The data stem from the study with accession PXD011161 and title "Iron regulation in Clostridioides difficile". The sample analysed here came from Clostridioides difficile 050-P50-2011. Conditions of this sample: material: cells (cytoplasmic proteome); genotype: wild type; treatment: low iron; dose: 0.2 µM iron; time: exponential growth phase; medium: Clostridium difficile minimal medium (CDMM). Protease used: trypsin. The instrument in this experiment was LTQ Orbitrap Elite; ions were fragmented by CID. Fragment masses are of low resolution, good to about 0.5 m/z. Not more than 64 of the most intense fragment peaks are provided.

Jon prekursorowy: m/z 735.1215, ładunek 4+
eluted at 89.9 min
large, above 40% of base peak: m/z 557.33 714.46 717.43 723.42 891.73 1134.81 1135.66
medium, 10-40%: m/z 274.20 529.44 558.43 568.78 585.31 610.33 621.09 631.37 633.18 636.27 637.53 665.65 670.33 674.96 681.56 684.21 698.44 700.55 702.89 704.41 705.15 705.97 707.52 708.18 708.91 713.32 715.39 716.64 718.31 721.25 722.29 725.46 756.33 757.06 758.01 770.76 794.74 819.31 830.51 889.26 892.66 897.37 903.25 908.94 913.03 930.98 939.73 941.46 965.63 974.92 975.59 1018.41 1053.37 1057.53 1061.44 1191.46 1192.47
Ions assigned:
- 274.20: y2 +VR
- 557.33: y5 +PAD
- 670.33: y6 +I
- 891.73: y17++
- 698.44: y20+++ +LVV
- 1057.53: b9
- 529.44: b9++
- 721.25: b13++
- 770.76: b14++ +V
- 939.73: b17++ +HLS
- 974.92: b18++ +A
- 1061.44: b20++ +GD
- 1134.81: b21++ +M[Oxidation]
- 1191.46: b22++ +I
- 830.51: b15-H2O++
- 941.46: y18++ or b8-NH3
- 558.43: y5 isotope
Putative peptide: KEIPM[Oxidation]DDLVVGDIVHLSAGDM[Oxidation]IPADVR
Reliability: tentative
Alternatives: KELPM[Oxidation]DDLVVGDIVHLSAGDM[Oxidation]IPADVR (tentative)